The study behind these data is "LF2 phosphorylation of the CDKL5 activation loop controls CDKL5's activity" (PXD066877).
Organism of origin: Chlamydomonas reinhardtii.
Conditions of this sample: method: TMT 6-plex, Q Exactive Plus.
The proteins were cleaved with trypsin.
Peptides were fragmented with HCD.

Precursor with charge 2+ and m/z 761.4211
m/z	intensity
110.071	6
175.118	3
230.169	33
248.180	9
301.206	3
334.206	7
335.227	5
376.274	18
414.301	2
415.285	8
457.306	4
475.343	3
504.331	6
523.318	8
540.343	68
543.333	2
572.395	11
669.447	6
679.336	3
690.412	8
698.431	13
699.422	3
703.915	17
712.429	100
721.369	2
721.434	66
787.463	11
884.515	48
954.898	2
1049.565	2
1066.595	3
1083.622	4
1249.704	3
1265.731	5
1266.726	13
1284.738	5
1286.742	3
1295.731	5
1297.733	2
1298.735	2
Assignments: 376.274 [y_1]; 504.331 [y_2]; 690.412 [y_3]; 787.463 [y_4]; 884.515 [y_5]; 301.206 [b_1]; 457.306 [b_2]; 540.343 [b_3-H3PO4]; 712.429 [p-H3PO4 2+]; 230.169 [intact tag]
Candidates:
  (tmt)-ART(ph)PPWQK(tmt) (confident)
Formula: C61[13C]8H111N16[15N]2O18P; Matched intensity: 57%; Bonds covered: 7 of 7; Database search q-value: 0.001; Organism: Chlamydomonas reinhardtii; Precursor neutral mass: 1520.828 Da